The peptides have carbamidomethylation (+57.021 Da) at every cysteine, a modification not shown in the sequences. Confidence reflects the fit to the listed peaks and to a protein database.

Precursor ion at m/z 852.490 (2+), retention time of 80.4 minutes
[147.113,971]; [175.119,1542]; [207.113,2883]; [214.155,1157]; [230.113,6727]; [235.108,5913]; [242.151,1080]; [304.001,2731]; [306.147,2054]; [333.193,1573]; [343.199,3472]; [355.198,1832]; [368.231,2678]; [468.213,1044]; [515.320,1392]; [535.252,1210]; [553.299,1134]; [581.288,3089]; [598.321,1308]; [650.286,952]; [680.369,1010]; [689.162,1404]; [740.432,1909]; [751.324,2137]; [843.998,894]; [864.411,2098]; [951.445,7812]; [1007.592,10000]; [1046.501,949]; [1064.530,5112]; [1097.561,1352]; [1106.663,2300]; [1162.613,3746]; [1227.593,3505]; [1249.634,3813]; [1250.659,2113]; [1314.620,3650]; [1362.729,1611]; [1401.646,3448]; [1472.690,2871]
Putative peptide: QLENIVPGLPQPVATK (strong, 90%)
Calculated mass: 1702.9618 Da
Matched intensity: 24%
Bonds covered: 6 of 15
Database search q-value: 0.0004
Source protein: Renalase, FAD dependent amine oxidase (RNLS, A0AAA9RSY3)
Neutral mass: 1702.965 Da
Order not fixed by the main ion series: Q1-L2, E3-I5, P7-L9, P10-Q11, P12-T15
Annotated peaks: [(147.113, "y1+"), (515.320, "y5+"), (740.432, "y7+"), (1007.592, "y10+"), (1106.663, "y11+"), (242.151, "b2+"), (598.321, "b5+"), (468.213, "b4-NH3+"), (680.369, "b6-NH3+"), (214.155, "a2+"), (343.199, "a3+")]

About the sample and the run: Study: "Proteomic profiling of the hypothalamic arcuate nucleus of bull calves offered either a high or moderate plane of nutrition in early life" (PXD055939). The sample was obtained from Bos taurus. Recorded for this sample: material: hypothalamic arcuate nucleus. Cleavage enzyme: trypsin. Spectra were recorded on Q Exactive HF using HCD fragmentation.